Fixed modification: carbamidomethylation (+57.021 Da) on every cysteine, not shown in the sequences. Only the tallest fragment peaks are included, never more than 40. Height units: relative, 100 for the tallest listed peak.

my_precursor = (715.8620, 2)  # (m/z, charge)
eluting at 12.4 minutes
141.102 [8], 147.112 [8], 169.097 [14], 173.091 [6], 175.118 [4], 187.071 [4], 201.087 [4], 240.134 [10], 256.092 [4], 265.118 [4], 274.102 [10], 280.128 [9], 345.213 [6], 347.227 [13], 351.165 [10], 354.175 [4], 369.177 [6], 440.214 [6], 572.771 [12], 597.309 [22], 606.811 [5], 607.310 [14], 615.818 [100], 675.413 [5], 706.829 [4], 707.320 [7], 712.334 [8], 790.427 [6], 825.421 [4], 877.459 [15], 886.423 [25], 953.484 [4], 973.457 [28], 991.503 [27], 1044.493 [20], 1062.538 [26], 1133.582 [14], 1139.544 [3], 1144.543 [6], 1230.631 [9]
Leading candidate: EAPAANSDQTVTVK
Confidence: confident, 99%
Mods: none; Theoretical neutral mass: 1429.7049 Da; Precursor mass error: +3.2 ppm; Backbone bonds with an ion: 8 of 13; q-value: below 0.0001; Source protein: Brain acid soluble protein 1 (BASP1, P80723); Specificity: one end was not made by the enzyme
Interpreted peaks: {"615.818": "y12++", "991.503": "y9", "1062.538": "y10", "877.459": "y8", "169.097": "internal AP", "1133.582": "y11", "607.310": "y12-NH3++", "347.227": "y3", "240.134": "internal APA", "351.165": "b4-H2O", "1230.631": "y12", "280.128": "b3-H2O", "147.112": "y1", "141.102": "internal AP-CO", "369.177": "b4", "790.427": "y7", "440.214": "b5", "173.091": "a2", "606.811": "y12-H2O++", "354.175": "internal PAAN", "201.087": "b2"}

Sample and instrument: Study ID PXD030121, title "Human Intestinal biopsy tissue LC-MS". Organism(s): Homo sapiens. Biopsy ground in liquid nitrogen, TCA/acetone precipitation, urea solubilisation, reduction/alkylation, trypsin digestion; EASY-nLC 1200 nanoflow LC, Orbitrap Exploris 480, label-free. Experimental condition: material: colon biopsy tissue; clinical group: severe ulcerative colitis; treatment: none (no infliximab history). Protease for the digest: trypsin. These are HCD spectra acquired on Orbitrap Exploris 480.